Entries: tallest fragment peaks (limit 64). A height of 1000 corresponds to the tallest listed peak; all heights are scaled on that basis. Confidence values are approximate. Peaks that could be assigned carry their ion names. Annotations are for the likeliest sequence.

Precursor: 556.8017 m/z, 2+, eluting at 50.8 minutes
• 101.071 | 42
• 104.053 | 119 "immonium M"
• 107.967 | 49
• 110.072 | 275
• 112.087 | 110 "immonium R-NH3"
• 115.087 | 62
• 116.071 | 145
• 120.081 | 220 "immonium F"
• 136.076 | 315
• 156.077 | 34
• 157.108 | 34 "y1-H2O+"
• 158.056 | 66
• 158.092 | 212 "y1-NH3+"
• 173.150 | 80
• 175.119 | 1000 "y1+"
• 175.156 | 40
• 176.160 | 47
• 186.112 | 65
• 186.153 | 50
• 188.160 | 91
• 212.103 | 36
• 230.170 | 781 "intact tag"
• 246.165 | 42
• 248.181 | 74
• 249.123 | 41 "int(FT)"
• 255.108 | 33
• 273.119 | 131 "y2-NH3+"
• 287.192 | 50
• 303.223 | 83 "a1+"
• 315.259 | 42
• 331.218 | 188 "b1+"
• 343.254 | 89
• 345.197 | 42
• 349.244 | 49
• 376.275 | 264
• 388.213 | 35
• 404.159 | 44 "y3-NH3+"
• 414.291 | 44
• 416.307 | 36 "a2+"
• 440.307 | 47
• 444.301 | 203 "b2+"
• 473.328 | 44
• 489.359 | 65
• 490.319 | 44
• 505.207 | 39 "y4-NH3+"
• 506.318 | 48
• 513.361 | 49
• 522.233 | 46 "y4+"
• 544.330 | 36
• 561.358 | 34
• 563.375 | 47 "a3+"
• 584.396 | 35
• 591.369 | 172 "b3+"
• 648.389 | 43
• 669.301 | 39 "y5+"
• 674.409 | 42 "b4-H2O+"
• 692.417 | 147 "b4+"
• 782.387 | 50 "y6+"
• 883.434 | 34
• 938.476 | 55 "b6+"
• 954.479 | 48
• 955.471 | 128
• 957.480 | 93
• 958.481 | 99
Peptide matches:
- (tmt)-TLFTMDR, probability 95%
Modified residues: a TMT 6/10/11-plex tag on the N-terminus
Molecular formula: C46[13C]4H82N11[15N]O14S
Precursor mass error: -0.9 ppm
Matched intensity: 56%
Cleavages seen: 5 of 6
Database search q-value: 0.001
Protein: Transforming growth factor-beta-induced protein ig-h3 (TGFBI, Q15582)
Location: 490-496
Organism: Homo sapiens
Observed mass: 1111.589 Da
Residues whose order the peaks leave open: M5-D6

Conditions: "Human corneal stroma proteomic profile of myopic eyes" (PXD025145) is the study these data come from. Organism: Homo sapiens. The sample: run type: fraction series; material: corneal stroma tissue (surgical lenticule); clinical group: myopia; tmt channels: low myopia (3 pools) and high myopia (3 pools); fraction: fraction 11. Digestion: trypsin. The instrument was Q Exactive, and the fragmentation method was HCD.